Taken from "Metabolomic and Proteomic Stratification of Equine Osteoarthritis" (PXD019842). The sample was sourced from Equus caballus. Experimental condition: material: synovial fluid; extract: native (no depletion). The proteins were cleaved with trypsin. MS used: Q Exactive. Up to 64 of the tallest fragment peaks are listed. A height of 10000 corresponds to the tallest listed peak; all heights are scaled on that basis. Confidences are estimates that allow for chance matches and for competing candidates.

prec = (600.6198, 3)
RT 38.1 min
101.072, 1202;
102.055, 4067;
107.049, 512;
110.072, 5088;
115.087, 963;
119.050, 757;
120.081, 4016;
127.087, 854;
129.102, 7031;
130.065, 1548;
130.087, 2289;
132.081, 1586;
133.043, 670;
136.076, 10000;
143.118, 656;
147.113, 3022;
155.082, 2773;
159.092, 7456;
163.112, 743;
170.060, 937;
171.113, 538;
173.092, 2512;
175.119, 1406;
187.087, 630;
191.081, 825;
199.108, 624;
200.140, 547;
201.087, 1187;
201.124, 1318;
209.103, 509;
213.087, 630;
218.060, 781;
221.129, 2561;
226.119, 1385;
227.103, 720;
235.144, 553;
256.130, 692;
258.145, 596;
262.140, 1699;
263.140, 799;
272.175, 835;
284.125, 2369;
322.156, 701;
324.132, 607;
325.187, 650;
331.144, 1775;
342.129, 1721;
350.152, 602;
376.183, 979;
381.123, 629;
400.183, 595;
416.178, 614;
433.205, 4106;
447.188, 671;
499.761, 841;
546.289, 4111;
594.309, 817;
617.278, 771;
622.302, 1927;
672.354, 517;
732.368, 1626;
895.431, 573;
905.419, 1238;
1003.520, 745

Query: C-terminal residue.
K, that is, lysine.

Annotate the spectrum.
147.113 y1 +K, 262.140 y2 +D, 376.183 y3 +N, 433.205 y4 +G, 546.289 y5 +L, 732.368 y6 +W, 895.431 y7 +Y, 622.302 b5, 905.419 b8 +PGE, 129.102 y1-H2O, 130.087 y1-NH3, 416.178 y4-NH3, 594.309 a5, 284.125 internal PGE, 325.187 internal GLPG, 331.144 internal C(cam)GL, 381.123 internal YC(cam)G, 400.183 internal LGND, 447.188 internal PGEY, 102.055 imm(E), 133.043 imm(C(cam)), 136.076 imm(Y), 159.092 imm(W)

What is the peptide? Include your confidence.
KYC(cam)GLPGEYWLGNDK
P(correct): 99%